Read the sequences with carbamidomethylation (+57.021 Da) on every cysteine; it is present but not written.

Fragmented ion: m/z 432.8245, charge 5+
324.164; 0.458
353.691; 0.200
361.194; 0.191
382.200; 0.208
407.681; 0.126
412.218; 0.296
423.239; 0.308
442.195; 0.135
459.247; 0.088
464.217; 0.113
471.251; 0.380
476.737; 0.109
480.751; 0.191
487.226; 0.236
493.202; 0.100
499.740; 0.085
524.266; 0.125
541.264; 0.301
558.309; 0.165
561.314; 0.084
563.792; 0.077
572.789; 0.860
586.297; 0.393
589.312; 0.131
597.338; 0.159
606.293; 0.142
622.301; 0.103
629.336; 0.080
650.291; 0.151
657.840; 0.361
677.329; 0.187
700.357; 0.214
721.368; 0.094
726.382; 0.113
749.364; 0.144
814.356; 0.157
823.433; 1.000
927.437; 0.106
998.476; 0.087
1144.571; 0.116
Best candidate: VSHVYYPGLPSHPEHELAK - high
Elemental formula: C100H146N26O28; Theoretical neutral mass: 2159.0800 Da; Error: +2.8 ppm; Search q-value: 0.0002
Peak identities: {"324.164": "b3", "382.200": "y10^3", "412.218": "y7^2", "423.239": "b4", "471.251": "y13^3", "480.751": "y8^2", "493.202": "int. PEHE", "524.266": "y9^2", "558.309": "a5", "563.792": "y10-18^2", "572.789": "y10^2", "586.297": "b5", "589.312": "int. PGLPSH", "597.338": "y5", "606.293": "int. PEHEL", "629.336": "y11^2", "657.840": "y12^2", "677.329": "int. PEHELA", "721.368": "a6", "726.382": "y6", "749.364": "b6", "823.433": "y7", "998.476": "b18-18^2", "1144.571": "y10"}

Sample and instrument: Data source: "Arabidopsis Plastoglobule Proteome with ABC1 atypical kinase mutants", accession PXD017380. Species: Arabidopsis thaliana. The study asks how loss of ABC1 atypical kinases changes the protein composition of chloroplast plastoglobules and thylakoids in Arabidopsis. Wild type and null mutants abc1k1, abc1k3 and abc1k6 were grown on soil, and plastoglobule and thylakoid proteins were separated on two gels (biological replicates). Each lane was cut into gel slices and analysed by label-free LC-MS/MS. Recorded for this sample: strain: Col-0; time: 2.5 weeks growth; medium: soil, 16 hour photoperiod. Protease used: trypsin. Measured on Q Exactive.